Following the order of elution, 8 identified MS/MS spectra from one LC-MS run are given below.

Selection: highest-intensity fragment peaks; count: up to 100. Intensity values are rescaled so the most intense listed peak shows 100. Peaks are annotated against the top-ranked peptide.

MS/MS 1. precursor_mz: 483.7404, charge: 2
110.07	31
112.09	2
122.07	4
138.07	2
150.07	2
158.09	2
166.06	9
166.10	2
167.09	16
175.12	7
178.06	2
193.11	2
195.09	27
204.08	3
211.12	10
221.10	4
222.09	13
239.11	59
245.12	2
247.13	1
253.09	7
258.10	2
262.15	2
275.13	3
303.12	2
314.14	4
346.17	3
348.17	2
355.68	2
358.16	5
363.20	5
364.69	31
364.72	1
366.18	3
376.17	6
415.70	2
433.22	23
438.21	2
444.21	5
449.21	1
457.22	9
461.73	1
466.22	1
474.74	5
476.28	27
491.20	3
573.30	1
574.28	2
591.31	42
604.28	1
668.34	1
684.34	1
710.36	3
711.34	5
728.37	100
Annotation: 175.12 (y(1) +R), 262.15 (y(2) +S), 363.20 (y(3) +T), 476.28 (y(4) +I), 591.31 (y(5) +D), 728.37 (y(6) +H), 364.69 (y(6)++), 433.22 (y(7)++ +H), 239.11 (b(2) +TH), 376.17 (b(3) +H), 491.20 (b(4) +D), 604.28 (b(5) +I), 158.09 (y(1)-NH3), 245.12 (y(2)-NH3), 346.17 (y(3)-NH3), 573.30 (y(5)-H2O), 574.28 (y(5)-NH3), 710.36 (y(6)-H2O), 711.34 (y(6)-NH3), 355.68 (y(6)-H2O++), 221.10 (b(2)-H2O), 358.16 (b(3)-H2O), 211.12 (a(2)), 474.74 (parent-H2O++), 247.13 (int(HH-CO)), 253.09 (int(HD)), 275.13 (int(HH)), 366.18 (int(HDI)), 110.07 (imm H), 112.09 (imm R-NH3)
ID: THHDITSR
Confidence: 99%

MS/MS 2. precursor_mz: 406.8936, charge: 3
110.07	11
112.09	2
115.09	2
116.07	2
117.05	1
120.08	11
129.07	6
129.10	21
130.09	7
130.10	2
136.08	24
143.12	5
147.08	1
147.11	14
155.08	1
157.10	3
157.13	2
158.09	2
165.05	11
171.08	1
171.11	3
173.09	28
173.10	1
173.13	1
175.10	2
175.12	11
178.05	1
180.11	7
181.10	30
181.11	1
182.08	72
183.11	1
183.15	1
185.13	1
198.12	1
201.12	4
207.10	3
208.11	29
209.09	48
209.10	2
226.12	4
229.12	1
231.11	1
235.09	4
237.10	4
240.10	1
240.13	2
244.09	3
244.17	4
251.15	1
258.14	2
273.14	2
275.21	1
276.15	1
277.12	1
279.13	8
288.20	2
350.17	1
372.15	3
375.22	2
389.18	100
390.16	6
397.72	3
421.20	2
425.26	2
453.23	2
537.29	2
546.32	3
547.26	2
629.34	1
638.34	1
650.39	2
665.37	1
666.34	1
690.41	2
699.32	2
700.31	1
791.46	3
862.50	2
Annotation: 147.11 (y(1) +K), 275.21 (y(2) +K), 690.41 (y(6)), 791.46 (y(7) +T), 862.50 (y(8) +A), 129.07 (b(2) +AG), 244.09 (b(3) +D), 129.10 (y(1)-H2O), 130.09 (y(1)-NH3), 537.29 (y(10)-NH3++)
ID: AGDLATSQSLKK
Confidence: 90%

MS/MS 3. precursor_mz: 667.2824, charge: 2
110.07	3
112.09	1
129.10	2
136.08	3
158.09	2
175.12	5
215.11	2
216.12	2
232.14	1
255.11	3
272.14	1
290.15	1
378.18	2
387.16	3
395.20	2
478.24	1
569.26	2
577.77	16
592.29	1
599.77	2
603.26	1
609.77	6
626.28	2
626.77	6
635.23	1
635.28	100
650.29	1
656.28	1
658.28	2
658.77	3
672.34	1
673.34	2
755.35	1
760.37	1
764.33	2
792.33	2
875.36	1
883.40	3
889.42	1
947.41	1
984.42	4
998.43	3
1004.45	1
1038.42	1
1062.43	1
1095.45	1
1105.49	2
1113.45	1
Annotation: 175.12 (y(1) +R), 232.14 (y(2) +G), 395.20 (y(3) +Y), 656.28 (y(5) +NM[Oxidation]), 947.41 (y(7) +QY), 1062.43 (y(8) +D), 609.77 (y(9)++ +R), 272.14 (b(2) +DR), 387.16 (b(3) +D), 792.33 (b(6) +QYN), 158.09 (y(1)-NH3), 215.11 (y(2)-NH3), 378.18 (y(3)-NH3), 478.24 (y(4)-CH4SO), 592.29 (y(5)-CH4SO), 755.35 (y(6)-CH4SO), 883.40 (y(7)-CH4SO), 998.43 (y(8)-CH4SO), 577.77 (y(9)-CH4SO++), 255.11 (b(2)-NH3), 875.36 (b(7)-CH4SO), 1038.42 (b(8)-CH4SO), 1095.45 (b(9)-CH4SO), 764.33 (a(6)), 635.28 (parent-CH4SO++), 658.28 (parent-H2O++), 658.77 (parent-NH3++), 112.09 (imm R-NH3), 136.08 (imm Y)
ID: DRDQYNM[Oxidation]YGR
Confidence: 99%

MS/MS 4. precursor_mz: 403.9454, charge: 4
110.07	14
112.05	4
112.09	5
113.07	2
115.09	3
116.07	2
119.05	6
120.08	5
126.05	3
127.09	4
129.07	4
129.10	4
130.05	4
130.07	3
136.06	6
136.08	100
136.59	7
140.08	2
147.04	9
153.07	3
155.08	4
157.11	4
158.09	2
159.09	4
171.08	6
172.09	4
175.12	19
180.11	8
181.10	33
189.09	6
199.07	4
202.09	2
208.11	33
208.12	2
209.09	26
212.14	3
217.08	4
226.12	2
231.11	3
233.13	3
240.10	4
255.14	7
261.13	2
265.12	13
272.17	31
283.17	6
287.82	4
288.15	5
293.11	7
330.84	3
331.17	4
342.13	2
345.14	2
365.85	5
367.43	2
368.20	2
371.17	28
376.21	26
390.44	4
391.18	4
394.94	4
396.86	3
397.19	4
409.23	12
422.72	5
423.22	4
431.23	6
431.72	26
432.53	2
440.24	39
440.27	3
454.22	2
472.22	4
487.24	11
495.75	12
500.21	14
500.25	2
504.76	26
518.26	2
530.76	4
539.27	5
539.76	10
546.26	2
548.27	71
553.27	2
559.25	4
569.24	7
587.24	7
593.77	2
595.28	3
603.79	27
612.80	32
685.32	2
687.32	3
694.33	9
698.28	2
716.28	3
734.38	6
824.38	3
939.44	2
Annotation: 175.12 (y(1) +R), 272.17 (y(2) +P), 136.59 (y(2)++), 409.23 (y(3) +H), 283.17 (y(4)++ +R), 376.21 (y(5)++ +W), 440.24 (y(6)++ +Q), 504.76 (y(7)++ +E), 548.27 (y(8)++ +S), 365.85 (y(8)+++), 612.80 (y(9)++ +E), 694.33 (y(10)++ +Y), 226.12 (b(2) +QP), 157.11 (y(1)-H2O), 158.09 (y(1)-NH3), 255.14 (y(2)-NH3), 734.38 (y(5)-NH3), 431.72 (y(6)-NH3++), 495.75 (y(7)-H2O++), 539.27 (y(8)-H2O++), 539.76 (y(8)-NH3++), 603.79 (y(9)-H2O++), 685.32 (y(10)-H2O++), 208.11 (b(2)-H2O), 209.09 (b(2)-NH3), 371.17 (b(3)-H2O), 500.21 (b(4)-H2O), 587.24 (b(5)-H2O), 716.28 (b(6)-H2O), 593.77 (b(9)-H2O++), 189.09 (int(ES-CO)), 199.07 (int(ES-H2O)), 217.08 (int(ES)), 233.13 (int(PY-CO)), 261.13 (int(PY)), 265.12 (int(YE-CO)), 293.11 (int(YE)), 345.14 (int(SEQ)), 110.07 (imm H), 112.09 (imm R-NH3), 136.08 (imm Y), 159.09 (imm W)
ID: QPYESEQWRHPR
Confidence: 99%

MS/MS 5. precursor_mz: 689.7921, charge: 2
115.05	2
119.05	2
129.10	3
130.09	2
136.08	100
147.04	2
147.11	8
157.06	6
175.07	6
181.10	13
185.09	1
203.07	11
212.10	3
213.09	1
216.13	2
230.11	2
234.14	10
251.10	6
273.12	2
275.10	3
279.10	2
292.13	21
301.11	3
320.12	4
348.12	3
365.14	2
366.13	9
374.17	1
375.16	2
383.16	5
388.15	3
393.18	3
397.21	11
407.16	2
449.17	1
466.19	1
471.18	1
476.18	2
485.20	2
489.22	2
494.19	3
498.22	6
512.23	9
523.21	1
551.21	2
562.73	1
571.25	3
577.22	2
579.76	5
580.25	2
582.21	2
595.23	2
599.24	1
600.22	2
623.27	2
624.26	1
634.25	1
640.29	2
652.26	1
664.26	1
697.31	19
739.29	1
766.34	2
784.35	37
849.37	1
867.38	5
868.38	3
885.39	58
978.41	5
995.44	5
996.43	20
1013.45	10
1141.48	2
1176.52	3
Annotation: 147.11 (y(1) +K), 234.14 (y(2) +S), 397.21 (y(3) +Y), 512.23 (y(4) +D), 640.29 (y(5) +Q), 697.31 (y(6) +G), 784.35 (y(7) +S), 885.39 (y(8) +T), 1013.45 (y(9) +Q), 1176.52 (y(10) +Y), 203.07 (b(2) +SD), 366.13 (b(3) +Y), 494.19 (b(4) +Q), 595.23 (b(5) +T), 739.29 (b(7) +SG), 129.10 (y(1)-H2O), 130.09 (y(1)-NH3), 216.13 (y(2)-H2O), 623.27 (y(5)-NH3), 766.34 (y(7)-H2O), 867.38 (y(8)-H2O), 995.44 (y(9)-H2O), 996.43 (y(9)-NH3), 498.22 (y(9)-H2O++), 579.76 (y(10)-H2O++), 580.25 (y(10)-NH3++), 348.12 (b(3)-H2O), 476.18 (b(4)-H2O), 577.22 (b(5)-H2O), 664.26 (b(6)-H2O), 175.07 (a(2)), 466.19 (a(4)), 212.10 (int(QT-H2O)), 230.11 (int(QT)), 251.10 (int(YS)), 273.12 (int(SGQ)), 279.10 (int(DY)), 292.13 (int(YQ)), 301.11 (int(GQD)), 374.17 (int(QTSG)), 375.16 (int(YQT-H2O)), 388.15 (int(SGQD)), 393.18 (int(YQT)), 407.16 (int(DYQ)), 136.08 (imm Y)
ID: SDYQTSGQDYSK
Confidence: 99%

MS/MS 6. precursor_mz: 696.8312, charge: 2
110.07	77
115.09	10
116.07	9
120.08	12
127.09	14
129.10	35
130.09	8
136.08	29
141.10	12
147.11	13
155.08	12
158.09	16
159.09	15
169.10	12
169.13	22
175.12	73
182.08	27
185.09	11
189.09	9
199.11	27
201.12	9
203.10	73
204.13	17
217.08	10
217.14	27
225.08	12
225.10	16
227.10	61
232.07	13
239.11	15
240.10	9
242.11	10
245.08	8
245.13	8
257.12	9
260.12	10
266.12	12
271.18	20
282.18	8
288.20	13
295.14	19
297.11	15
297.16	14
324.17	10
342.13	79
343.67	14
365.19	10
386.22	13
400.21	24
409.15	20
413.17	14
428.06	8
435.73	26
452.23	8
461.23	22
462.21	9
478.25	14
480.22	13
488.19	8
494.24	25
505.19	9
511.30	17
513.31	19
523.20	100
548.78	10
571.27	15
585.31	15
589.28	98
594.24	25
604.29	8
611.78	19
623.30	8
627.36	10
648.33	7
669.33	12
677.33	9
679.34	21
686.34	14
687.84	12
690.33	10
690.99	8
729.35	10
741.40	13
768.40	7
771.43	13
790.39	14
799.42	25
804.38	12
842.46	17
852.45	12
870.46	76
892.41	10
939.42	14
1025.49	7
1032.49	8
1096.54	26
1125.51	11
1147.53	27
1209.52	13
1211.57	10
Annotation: 182.08 (y(1) +Y), 297.11 (y(2) +D), 523.20 (y(4) +PE), 594.24 (y(5) +A), 804.38 (y(7) +PL), 225.10 (b(2) +HS), 324.17 (b(3) +V), 461.23 (b(4) +H), 589.28 (b(5) +Q), 686.34 (b(6) +P), 343.67 (b(6)++), 799.42 (b(7) +L), 400.21 (b(7)++), 870.46 (b(8) +A), 435.73 (b(8)++), 1096.54 (b(10) +PE), 548.78 (b(10)++), 1211.57 (b(11) +D), 505.19 (y(4)-H2O), 571.27 (b(5)-H2O), 852.45 (b(8)-H2O), 771.43 (a(7)), 842.46 (a(8)), 282.18 (int(PLA)), 342.13 (int(PED)), 365.19 (int(VHQ)), 413.17 (int(APED)), 452.23 (int(SVHQ)), 623.30 (int(PLAPED)), 110.07 (imm H), 136.08 (imm Y)
ID: HSVHQPLAPEDY
Confidence: 99%

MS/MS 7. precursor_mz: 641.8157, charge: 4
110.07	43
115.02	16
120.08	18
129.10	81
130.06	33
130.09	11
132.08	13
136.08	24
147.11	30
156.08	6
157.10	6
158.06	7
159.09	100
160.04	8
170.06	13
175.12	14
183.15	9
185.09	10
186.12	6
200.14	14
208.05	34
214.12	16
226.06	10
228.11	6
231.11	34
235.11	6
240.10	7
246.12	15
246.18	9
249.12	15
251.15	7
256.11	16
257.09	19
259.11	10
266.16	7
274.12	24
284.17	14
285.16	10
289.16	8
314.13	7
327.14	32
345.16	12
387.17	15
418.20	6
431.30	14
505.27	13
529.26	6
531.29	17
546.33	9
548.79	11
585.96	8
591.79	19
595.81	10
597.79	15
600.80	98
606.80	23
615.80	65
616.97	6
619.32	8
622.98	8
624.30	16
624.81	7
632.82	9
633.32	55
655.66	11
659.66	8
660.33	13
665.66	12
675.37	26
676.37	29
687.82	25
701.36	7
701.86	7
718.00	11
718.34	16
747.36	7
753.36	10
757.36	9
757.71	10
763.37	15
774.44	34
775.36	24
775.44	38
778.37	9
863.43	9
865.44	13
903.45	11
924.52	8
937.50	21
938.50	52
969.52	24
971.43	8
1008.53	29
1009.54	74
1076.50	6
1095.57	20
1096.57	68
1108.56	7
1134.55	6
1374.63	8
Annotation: 175.12 (y(1) +R), 289.16 (y(2) +N), 418.20 (y(3) +E), 531.29 (y(4) +I), 660.33 (y(5) +E), 775.36 (y(6) +D), 903.45 (y(7) +K), 1374.63 (y(11)), 687.82 (y(11)++), 971.43 (y(16)++), 1076.50 (y(18)++ +PL), 718.00 (y(18)+++), 214.12 (b(3) +GGV), 285.16 (b(4) +A), 595.81 (b(12)++), 701.36 (b(14)++ +PN), 186.12 (a(3)), 110.07 (imm H), 701.86 (b(14)++ 13C), 718.34 (y(18)+++ 13C)
ID: GGVAKPLSVDHEPNMEKDEIENR
Confidence: 90%
Probable co-eluting peptide: WSAYVEDGKVK, charge 2, m/z 641.33; its peaks: 147.11 (y(1)), 246.18 (y(2)), 274.12 (b(2)), 345.16 (b(3)), 431.30 (y(4)), 546.33 (y(5)), 675.37 (y(6)), 774.44 (y(7)), 937.50 (y(8)), 1008.53 (y(9)), 1095.57 (y(10))

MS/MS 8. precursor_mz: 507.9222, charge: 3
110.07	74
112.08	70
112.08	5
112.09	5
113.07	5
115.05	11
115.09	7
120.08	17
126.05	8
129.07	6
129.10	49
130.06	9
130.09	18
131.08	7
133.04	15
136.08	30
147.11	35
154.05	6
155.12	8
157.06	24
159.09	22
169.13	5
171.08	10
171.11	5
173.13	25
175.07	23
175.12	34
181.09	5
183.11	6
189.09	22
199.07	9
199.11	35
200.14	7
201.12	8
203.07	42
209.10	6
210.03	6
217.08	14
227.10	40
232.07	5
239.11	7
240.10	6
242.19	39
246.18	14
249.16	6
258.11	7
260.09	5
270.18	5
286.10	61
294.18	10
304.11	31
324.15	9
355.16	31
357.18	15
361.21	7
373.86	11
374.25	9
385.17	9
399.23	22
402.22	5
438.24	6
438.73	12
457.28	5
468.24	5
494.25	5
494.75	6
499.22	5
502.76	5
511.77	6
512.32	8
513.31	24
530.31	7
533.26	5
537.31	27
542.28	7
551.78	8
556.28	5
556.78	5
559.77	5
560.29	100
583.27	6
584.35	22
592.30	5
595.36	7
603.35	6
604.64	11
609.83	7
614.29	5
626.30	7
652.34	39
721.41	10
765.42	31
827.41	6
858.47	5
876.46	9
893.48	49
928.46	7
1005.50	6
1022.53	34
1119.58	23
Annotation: 175.12 (y(1) +R), 374.25 (y(3) +AK), 537.31 (y(4) +Y), 652.34 (y(5) +D), 765.42 (y(6) +L), 893.48 (y(7) +Q), 1022.53 (y(8) +E), 511.77 (y(8)++), 1119.58 (y(9) +P), 560.29 (y(9)++), 609.83 (y(10)++ +V), 203.07 (b(2) +SD), 304.11 (b(3) +T), 876.46 (y(7)-NH3), 438.24 (y(7)-H2O++), 438.73 (y(7)-NH3++), 1005.50 (y(8)-NH3), 502.76 (y(8)-H2O++), 551.78 (y(9)-NH3++), 286.10 (b(3)-H2O), 385.17 (b(4)-H2O), 175.07 (a(2)), 355.16 (int(PEQ)), 357.18 (int(QLD)), 468.24 (int(PEQL)), 583.27 (int(PEQLD)), 112.09 (imm R-NH3), 136.08 (imm Y)
ID: SDTVPEQLDYAKR
Confidence: 99%

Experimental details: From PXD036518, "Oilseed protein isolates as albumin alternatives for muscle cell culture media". Conditions of this sample: organism: Brassica napus; material: rapeseed protein isolate; extract: alkaline extraction, acid precipitation, soluble at pH 7.2, ultrafiltration 3 kDa. For digestion, trypsin was used. Tandem mass spectra were obtained on Orbitrap Exploris 480 by means of HCD fragmentation.